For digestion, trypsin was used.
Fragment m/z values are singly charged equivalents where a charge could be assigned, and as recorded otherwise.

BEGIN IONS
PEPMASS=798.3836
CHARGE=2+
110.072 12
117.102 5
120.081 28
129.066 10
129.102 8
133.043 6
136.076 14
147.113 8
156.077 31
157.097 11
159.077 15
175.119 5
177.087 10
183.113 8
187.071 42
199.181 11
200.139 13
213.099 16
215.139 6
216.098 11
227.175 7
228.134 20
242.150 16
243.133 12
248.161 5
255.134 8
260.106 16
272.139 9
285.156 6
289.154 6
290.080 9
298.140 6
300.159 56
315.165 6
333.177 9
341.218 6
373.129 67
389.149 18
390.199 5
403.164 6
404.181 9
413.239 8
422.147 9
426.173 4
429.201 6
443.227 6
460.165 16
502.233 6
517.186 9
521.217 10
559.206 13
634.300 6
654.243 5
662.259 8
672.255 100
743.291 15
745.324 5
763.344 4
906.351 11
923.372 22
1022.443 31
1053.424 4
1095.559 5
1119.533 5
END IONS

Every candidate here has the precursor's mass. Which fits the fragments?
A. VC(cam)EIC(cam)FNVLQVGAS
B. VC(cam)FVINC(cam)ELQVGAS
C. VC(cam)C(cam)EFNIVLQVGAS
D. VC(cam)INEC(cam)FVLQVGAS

A; VC(cam)EIC(cam)FNVLQVGAS.

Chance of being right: 99%
Marked peaks: 120.081 -> Imm-F; 133.043 -> Imm-C(cam); 159.077 -> y2-H2O; 177.087 -> y2; 216.098 -> y3-H2O; 228.134 -> VGA internal; 260.106 -> b2; 285.156 -> QVG internal; 315.165 -> y4-H2O; 333.177 -> y4; 341.218 -> VLQ internal; 389.149 -> b3; 403.164 -> C(cam)EI internal; 422.147 -> C(cam)FN internal; 443.227 -> y5-H2O; 502.233 -> b4; 521.217 -> C(cam)FNV internal; 662.259 -> b5; 906.351 -> b7-NH3; 923.372 -> b7; 1022.443 -> b8